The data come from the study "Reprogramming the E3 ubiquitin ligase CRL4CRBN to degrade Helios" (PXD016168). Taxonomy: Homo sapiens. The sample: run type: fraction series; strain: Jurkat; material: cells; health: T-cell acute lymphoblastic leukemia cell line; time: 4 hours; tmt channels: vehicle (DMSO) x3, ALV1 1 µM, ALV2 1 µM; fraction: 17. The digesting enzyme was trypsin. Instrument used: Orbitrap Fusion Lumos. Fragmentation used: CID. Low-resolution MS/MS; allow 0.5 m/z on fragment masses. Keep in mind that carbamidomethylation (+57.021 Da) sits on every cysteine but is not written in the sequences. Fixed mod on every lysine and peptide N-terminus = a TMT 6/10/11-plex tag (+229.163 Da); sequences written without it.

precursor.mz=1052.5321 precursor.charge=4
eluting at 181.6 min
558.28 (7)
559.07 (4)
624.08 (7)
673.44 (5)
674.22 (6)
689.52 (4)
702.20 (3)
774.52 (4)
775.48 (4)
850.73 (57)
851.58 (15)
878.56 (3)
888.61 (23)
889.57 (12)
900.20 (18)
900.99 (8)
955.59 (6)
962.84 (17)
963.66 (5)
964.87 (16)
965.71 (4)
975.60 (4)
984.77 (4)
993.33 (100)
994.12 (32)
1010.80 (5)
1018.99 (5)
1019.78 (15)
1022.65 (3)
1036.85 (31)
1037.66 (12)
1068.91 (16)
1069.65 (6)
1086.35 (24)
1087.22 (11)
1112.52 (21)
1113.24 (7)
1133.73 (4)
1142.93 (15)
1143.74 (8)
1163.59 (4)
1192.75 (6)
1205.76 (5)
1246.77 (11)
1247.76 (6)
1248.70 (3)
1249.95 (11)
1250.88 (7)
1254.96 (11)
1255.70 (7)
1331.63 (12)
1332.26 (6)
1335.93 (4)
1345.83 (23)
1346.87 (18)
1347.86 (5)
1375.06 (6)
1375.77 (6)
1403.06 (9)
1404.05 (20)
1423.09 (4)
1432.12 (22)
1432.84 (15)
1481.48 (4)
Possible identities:
#1 VEDTTISTGLVGGSYDVLVSGEVPECEVAHTSPSEK (confidence 0.99)
Formula: C175[13C]8H294N42[15N]2O66S | Intensity explained: 64% | Protein match: Biorientation of chromosomes in cell division protein 1-like 1 (BOD1L1, Q8NFC6) | Protein's organism: Homo sapiens
Assigned peaks: 689.52 y4; 775.48 b5; 850.73 y13²⁺; 888.61 b6; 889.57 b6 M+1; 900.20 y14²⁺; 962.84 b17²⁺; 964.87 y15²⁺; 975.60 b7; 993.33 y16²⁺; 1036.85 y17²⁺; 1068.91 b19²⁺; 1086.35 y18²⁺; 1112.52 b20²⁺; 1133.73 b9; 1142.93 y19²⁺; 1246.77 b10; 1247.76 b10 M+1; 1249.95 y21²⁺; 1254.96 b23²⁺; 1331.63 y22²⁺; 1345.83 b11; 1346.87 b11 M+1; 1403.06 y24²⁺ or b12; 1432.12 y25²⁺; 1481.48 y26²⁺